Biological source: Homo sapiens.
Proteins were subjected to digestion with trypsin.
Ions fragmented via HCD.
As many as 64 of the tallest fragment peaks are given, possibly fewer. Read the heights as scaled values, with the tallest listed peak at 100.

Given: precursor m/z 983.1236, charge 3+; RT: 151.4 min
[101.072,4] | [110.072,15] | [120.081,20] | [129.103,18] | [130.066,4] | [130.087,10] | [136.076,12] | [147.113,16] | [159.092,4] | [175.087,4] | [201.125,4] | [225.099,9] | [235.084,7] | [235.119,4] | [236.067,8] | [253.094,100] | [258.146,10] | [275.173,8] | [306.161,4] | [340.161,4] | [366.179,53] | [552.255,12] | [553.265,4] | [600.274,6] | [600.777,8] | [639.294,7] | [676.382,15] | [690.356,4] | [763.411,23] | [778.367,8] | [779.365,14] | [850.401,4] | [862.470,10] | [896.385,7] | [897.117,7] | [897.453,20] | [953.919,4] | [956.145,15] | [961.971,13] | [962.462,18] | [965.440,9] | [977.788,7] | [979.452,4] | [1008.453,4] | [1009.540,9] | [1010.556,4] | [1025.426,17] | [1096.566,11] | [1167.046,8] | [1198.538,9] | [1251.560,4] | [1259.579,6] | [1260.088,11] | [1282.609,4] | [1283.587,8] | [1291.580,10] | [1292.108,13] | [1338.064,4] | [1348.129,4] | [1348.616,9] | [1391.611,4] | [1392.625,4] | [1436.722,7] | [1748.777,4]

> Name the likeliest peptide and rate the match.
{"DHIWSQEEPQNM[Oxidation]GPWSFVSPRFEK": "firm, 99%"}

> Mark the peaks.
b2 at 253.094, b3 at 366.179, y6 at 763.411, F immonium at 120.081, y1-H2O at 129.103, b8 at 1025.426, y1 at 147.113, H immonium at 110.072, y5 at 676.382, y16++ at 961.971, b4 at 552.255, y9 at 1096.566, y21++ at 1291.580, y7 at 862.470, y1-NH3 at 130.087, y2-H2O at 258.146, y8 at 1009.540, y20++ at 1198.538, a2 at 225.099, b2-H2O at 235.084, y12 at 1436.722, b7 at 896.385, b5 at 639.294, internal-PQN at 340.161, y11++ at 690.356, y22++ at 1348.129, Q immonium at 101.072, b23-NH3++ at 1392.625, y2-NH3++ at 130.066, W immonium at 159.092, y21-H2O++ at 1282.609

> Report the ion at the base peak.
m/z: 253.094 | Ion: b2 | Description: the first 2 residues (DH), charge 1+

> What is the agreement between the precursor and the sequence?
With a calculated m/z of 983.1205, the error comes to +3.2 ppm.